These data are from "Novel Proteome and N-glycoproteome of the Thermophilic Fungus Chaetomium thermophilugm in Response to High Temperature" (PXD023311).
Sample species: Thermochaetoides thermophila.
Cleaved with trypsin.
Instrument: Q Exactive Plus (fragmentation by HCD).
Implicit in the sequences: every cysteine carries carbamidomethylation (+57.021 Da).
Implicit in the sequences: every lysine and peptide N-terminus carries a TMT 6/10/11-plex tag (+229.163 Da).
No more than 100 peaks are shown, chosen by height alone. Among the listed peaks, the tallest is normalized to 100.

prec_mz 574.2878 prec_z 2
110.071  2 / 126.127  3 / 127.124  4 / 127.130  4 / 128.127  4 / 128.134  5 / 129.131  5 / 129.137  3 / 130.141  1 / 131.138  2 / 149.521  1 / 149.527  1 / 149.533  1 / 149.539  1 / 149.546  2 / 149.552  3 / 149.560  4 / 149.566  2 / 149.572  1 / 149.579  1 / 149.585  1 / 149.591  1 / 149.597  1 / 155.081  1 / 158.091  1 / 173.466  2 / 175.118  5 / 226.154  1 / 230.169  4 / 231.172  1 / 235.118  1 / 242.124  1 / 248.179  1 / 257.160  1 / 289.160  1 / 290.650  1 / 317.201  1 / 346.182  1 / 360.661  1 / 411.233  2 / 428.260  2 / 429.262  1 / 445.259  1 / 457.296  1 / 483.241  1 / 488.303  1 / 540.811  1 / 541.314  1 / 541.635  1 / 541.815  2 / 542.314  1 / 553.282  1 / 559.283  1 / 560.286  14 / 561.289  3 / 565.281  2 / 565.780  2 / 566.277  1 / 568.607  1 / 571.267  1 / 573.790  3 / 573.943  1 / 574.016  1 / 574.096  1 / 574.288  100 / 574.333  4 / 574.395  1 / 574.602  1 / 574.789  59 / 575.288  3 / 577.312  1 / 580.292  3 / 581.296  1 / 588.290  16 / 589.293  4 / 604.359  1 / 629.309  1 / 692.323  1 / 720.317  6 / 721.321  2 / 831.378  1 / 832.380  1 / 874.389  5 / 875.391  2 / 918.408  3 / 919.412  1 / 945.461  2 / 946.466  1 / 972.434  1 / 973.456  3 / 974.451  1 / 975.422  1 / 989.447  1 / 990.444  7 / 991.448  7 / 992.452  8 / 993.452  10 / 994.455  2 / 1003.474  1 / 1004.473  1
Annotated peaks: y1 +R (175.118) | y4 +PGV (428.260) | y5 +C (588.290) | y7 +QD (831.378) | b1 +S (317.201) | b2 +Q (445.259) | b3 +D (560.286) | b4 +C (720.317) | b6 +PG (874.389) | b7 +V (973.456) | y1-NH3 (158.091) | y2-NH3 (257.160) | y4-NH3 (411.233) | y5-NH3 (571.267) | a4 (692.323) | a7 (945.461) | precursor-H2O 2+ (565.281) | precursor 2+ (574.288) | whole tag (230.169) | tag reporter (126.127) | tag reporter (127.124) | tag reporter (127.130) | tag reporter (128.127) | tag reporter (128.134) | tag reporter (129.131) | tag reporter (129.137) | tag reporter (130.141) | tag reporter (131.138) | whole tag iso1 (231.172) | y4 iso1 (429.262) | b3 iso1 (561.289) | precursor-H2O 2+ iso1 (565.780) | precursor-H2O 2+ iso2 (566.277) | y5 iso1 (589.293) | b4 iso1 (721.321) | y7 iso1 (832.380) | b6 iso1 (875.391) | a7 iso1 (946.466) | b7 iso1 (974.451)
Call: SQDCPGVR
Confidence: near certain
PTMs: only the fixed ones
Theoretical neutral mass: 1146.5654 Da
Bond coverage: 6 of 7
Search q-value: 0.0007
Organism: Chaetomium thermophilum
Measured neutral mass: 1146.561 Da